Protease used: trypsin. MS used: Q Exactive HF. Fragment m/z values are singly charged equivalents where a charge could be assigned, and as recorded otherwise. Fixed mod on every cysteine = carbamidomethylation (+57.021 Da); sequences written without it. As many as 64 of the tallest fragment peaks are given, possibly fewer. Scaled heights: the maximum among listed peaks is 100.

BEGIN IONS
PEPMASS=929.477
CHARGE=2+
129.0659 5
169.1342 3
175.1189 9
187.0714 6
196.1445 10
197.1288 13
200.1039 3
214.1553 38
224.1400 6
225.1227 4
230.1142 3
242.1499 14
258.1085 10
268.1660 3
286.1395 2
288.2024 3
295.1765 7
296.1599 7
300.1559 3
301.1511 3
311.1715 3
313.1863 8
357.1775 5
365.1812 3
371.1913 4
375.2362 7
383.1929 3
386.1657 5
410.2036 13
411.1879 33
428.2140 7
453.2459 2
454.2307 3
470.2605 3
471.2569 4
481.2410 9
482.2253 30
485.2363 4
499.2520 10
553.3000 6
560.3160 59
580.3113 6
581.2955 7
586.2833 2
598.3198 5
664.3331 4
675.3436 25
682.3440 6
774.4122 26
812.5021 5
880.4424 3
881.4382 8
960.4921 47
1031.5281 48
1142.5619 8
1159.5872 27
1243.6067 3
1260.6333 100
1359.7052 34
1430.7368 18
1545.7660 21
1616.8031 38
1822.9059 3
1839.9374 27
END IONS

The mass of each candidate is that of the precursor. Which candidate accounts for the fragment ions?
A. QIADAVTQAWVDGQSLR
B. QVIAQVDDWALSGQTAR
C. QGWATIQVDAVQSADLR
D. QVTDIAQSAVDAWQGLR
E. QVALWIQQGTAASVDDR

A, that is, QIADAVTQAWVDGQSLR.

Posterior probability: 0.99
Fragment ions: y1 at 175.12; int. AD at 187.07; int. QA at 200.10; a2 at 214.16; b2-H2O at 224.14; b2-NH3 at 225.12; int. TQ at 230.11; b2 at 242.15; int. ADA at 258.11; int. DAV at 286.14; y2 at 288.20; b3-H2O at 295.18; b3-NH3 at 296.16; int. IAD at 300.16; int. TQA at 301.15; b3 at 313.19; int. ADAV at 357.18; int. IADA at 371.19; y3 at 375.24; b4-H2O at 410.20; b4-NH3 at 411.19; b4 at 428.21; a5 at 471.26; b5-H2O at 481.24; b5-NH3 at 482.23; b5 at 499.25; y5 at 560.32; b6-H2O at 580.31; b6-NH3 at 581.30; b6 at 598.32; y6 at 675.34; b7-NH3 at 682.34; y7 at 774.41; b9-NH3 at 881.44; y8 at 960.49; y9 at 1031.53; y10-NH3 at 1142.56; y10 at 1159.59; y11-NH3 at 1243.61; y11 at 1260.63; y12 at 1359.71; y13 at 1430.74; y14 at 1545.77; y15 at 1616.80